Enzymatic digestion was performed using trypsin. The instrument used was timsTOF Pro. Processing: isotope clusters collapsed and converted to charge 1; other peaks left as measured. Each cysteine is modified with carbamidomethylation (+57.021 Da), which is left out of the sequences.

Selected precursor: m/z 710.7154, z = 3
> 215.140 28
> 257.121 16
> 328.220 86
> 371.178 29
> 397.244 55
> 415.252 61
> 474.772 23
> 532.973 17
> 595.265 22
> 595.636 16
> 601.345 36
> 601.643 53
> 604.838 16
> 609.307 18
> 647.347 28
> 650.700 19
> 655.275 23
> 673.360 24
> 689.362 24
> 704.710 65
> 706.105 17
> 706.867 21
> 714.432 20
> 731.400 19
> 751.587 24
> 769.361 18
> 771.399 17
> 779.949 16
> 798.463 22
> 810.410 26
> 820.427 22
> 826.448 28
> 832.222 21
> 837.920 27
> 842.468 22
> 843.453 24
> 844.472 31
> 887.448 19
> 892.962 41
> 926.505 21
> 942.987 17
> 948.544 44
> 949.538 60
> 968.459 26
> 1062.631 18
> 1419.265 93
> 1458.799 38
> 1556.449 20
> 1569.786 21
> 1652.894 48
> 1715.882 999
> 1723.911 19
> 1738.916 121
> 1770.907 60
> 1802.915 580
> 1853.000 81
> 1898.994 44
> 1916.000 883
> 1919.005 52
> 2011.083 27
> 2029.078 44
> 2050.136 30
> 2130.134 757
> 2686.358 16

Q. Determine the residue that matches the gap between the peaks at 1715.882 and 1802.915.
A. For a gap of 87.033, the match is serine (S), with residue mass 87.032.

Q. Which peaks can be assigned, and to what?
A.
- 601.345: y5
- 714.432: y6 +L
- 948.544: y8 +PH
- 474.772: y8++
- 604.838: y10++ +M[+15.9949]L
- 673.360: y11++ +H
- 1458.799: y12 +L
- 1715.882: y14 +PC
- 1802.915: y15 +S
- 601.643: y15+++
- 1916.000: y16 +L
- 2029.078: y17 +L
- 215.140: b2 +TL
- 328.220: b3 +L
- 415.252: b4 +S
- 1738.916: y15-CH4SO
- 892.962: y15-H2O++
- 1898.994: y16-NH3
- 2011.083: y17-H2O
- 397.244: b4-H2O
- 704.710: parent-H2O+++
- 2130.134: parent

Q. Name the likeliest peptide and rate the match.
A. {"TLLSPCLHM[+15.9949]LPHLHFGLK": "firm"}